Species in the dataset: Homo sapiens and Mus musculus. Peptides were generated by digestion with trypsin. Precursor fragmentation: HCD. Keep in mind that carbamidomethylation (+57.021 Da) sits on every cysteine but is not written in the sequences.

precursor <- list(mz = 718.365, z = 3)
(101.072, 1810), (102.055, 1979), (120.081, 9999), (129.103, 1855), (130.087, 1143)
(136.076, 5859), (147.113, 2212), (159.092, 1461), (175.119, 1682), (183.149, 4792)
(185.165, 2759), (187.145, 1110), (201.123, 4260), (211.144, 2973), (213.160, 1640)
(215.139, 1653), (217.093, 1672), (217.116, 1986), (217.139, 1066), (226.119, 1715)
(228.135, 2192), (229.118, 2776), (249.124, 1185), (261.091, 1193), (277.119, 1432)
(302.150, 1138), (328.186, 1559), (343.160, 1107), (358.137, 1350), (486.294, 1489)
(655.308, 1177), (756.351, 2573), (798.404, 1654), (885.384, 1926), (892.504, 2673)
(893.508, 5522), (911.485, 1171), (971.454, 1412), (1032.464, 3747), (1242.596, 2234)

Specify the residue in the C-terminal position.
Lysine, symbol K.

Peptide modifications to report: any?
No, there is none to report.

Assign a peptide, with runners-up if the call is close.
{"VIDINDQIPIFETSNYGSK": 0.99}

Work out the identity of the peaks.
147.113 (y1), 655.308 (y6), 756.351 (y7), 885.384 (y8), 1032.464 (y9), 1242.596 (y11), 213.160 (b2), 328.186 (b3), 798.404 (b7), 911.485 (b8), 129.103 (y1-H2O), 130.087 (y1-NH3), 217.116 (y2-NH3), 185.165 (a2), 183.149 (IP-CO internal), 201.123 (ID-CO internal), 211.144 (IP internal), 228.135 (IN internal), 229.118 (ID internal), 249.124 (FE-CO internal), 277.119 (FE internal), 343.160 (DIN internal), 358.137 (NDQ internal), 101.072 (Q immonium), 102.055 (E immonium), 120.081 (F immonium), 136.076 (Y immonium)

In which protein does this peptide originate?
Cadherin-17 (Cdh17, Q9R100, Mus musculus), residues 438 to 456.

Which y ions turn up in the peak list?
y1, y6, y7, y8, y9 and y11.

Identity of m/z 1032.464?
The identity of the m/z 1032.464 peak is y9: the last 9 residues (FETSNYGSK), charge 1+.

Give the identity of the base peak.
m/z 120.081 is assigned as F immonium, that is, the immonium ion of phenylalanine.